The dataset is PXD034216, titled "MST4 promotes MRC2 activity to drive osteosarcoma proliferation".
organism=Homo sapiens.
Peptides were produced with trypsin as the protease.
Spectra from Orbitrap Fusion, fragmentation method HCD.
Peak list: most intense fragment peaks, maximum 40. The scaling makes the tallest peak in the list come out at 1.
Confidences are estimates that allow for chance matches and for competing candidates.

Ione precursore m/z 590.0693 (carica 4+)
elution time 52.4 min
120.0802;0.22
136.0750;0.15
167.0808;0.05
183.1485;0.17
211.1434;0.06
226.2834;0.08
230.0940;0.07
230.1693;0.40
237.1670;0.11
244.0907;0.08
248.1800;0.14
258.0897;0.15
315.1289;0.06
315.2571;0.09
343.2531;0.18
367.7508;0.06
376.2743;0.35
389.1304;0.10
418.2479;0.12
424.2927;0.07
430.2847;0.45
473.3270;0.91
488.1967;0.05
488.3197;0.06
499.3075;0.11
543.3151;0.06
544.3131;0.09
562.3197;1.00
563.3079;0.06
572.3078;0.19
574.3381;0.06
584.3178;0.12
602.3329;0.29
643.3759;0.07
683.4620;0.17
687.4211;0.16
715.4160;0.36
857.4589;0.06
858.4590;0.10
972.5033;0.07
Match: (+229.16)-STPSLPC(+57.02)MVSAQDAPLPK(+229.16), high
Modifications: a TMT 6/10/11-plex tag on the N-terminus, carbamidomethylation on C7 and a TMT 6/10/11-plex tag on K18 | Theoretical neutral mass: 2356.2536 Da | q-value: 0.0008 | Taxon: Homo sapiens | Neutral mass: 2356.248 Da
Peak identities:
120.0802;0.22 (?)
136.0750;0.15 (?)
167.0808;0.05 (?)
183.1485;0.17 (?)
211.1434;0.06 (?)
226.2834;0.08 (?)
230.0940;0.07 (?)
230.1693;0.40 (cleaved tag)
237.1670;0.11 (y2++)
244.0907;0.08 (?)
248.1800;0.14 (?)
258.0897;0.15 (?)
315.1289;0.06 (int(AQD))
315.2571;0.09 (?)
343.2531;0.18 (?)
367.7508;0.06 (?)
376.2743;0.35 (y1)
389.1304;0.10 (int(PC(+57.02)M))
418.2479;0.12 (b2)
424.2927;0.07 (?)
430.2847;0.45 (?)
473.3270;0.91 (y2)
488.1967;0.05 (int(PC(+57.02)MV))
488.3197;0.06 (?)
499.3075;0.11 (?)
543.3151;0.06 (?)
544.3131;0.09 (?)
562.3197;1.00 (?)
563.3079;0.06 (?)
572.3078;0.19 (?)
574.3381;0.06 (a4)
584.3178;0.12 (b4-H2O)
602.3329;0.29 (b4)
643.3759;0.07 (?)
683.4620;0.17 (y4)
687.4211;0.16 (a5)
715.4160;0.36 (b5)
857.4589;0.06 (?)
858.4590;0.10 (?)
972.5033;0.07 (b7)